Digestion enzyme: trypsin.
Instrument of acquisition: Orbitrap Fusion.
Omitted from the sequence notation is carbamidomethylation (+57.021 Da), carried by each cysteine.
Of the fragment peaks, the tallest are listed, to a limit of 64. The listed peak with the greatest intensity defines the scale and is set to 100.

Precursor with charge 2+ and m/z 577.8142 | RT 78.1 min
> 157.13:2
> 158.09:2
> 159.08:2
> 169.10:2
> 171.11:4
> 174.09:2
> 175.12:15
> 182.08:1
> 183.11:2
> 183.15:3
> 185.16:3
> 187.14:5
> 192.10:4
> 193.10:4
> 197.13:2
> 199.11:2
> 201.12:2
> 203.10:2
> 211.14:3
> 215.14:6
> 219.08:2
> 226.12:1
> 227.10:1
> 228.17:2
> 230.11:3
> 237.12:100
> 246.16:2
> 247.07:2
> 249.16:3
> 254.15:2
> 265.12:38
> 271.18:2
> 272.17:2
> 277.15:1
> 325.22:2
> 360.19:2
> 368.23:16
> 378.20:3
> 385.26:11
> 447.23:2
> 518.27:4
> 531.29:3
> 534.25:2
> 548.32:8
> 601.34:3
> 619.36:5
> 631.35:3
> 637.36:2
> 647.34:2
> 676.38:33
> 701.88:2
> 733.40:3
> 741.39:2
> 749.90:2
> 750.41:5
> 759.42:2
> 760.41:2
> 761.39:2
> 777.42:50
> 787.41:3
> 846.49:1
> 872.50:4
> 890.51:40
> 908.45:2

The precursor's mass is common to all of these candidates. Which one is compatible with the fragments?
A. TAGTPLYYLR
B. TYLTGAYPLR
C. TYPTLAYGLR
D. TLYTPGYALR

B, which is TYLTGAYPLR. The b and y ion matches total 2 for A, 9 for B, 4 for C and 5 for D.

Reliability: 0.99
Ions assigned: 237.12 = a2+; 777.42 = y7+; 890.51 = y8+; 265.12 = b2+; 676.38 = y6+; 368.23 = y3-NH3+; 175.12 = y1+; 385.26 = y3+; 548.32 = y4+; 215.14 = internal LT; 619.36 = y5+; 187.14 = internal LT-CO; 872.50 = y8-H2O+; 378.20 = b3+; 183.15 = internal PL-CO; 249.16 = internal YL-CO; 211.14 = internal PL; 230.11 = internal TGA; 531.29 = y4-NH3+; 158.09 = y1-NH3+; 759.42 = y7-H2O+; 197.13 = internal LT-H2O; 271.18 = y2-NH3+; 159.08 = internal TG; 360.19 = b3-H2O+; 277.15 = internal YL